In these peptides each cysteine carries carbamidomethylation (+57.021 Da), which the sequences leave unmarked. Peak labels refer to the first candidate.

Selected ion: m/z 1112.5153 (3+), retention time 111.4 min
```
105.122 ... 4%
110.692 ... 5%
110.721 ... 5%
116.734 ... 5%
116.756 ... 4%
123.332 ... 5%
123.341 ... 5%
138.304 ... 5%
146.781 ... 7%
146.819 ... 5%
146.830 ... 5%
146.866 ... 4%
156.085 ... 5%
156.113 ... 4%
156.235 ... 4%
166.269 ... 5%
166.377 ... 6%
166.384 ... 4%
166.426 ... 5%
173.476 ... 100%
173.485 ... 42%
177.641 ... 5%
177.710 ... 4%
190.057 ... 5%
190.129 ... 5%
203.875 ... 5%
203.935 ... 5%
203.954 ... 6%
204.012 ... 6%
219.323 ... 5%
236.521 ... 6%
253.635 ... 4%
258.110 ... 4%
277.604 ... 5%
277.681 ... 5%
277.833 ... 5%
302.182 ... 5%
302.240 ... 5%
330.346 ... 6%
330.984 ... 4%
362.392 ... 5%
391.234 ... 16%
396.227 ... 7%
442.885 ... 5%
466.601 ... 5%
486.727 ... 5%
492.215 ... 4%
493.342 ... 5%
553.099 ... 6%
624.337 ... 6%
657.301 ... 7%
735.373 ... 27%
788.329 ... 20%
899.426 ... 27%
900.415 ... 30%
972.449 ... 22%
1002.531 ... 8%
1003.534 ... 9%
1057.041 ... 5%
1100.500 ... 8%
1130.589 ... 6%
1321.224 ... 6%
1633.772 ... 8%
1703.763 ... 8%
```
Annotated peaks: 391.234 = int PPPV | 396.227 = int QPGI | 486.727 = b8(2+) | 788.329 = b6 | 899.426 = y9 | 900.415 = b16(2+) | 972.449 = b8 | 1100.500 = b9 | 1633.772 = y16
Peptide: HMCPVYLAQETVDSAPPPVSEQPGIQQGDNA (60%)

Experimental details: The sample was obtained from Nitratidesulfovibrio vulgaris str. Hildenborough. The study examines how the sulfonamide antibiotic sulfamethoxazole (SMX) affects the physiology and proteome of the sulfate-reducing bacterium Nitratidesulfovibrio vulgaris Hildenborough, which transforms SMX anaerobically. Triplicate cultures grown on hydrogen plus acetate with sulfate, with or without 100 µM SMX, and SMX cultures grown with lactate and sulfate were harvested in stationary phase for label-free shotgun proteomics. Sample conditions: strain: Hildenborough DSM 644; material: whole cell pellet; treatment: no sulfamethoxazole; dose: 0 µM; medium: hydrogen, acetate, sulfate; time: day 31, late stationary phase; extract: tryptic digest of crude extract. enzyme=trypsin. For these measurements the instrument was Orbitrap Fusion and fragmentation was done by HCD.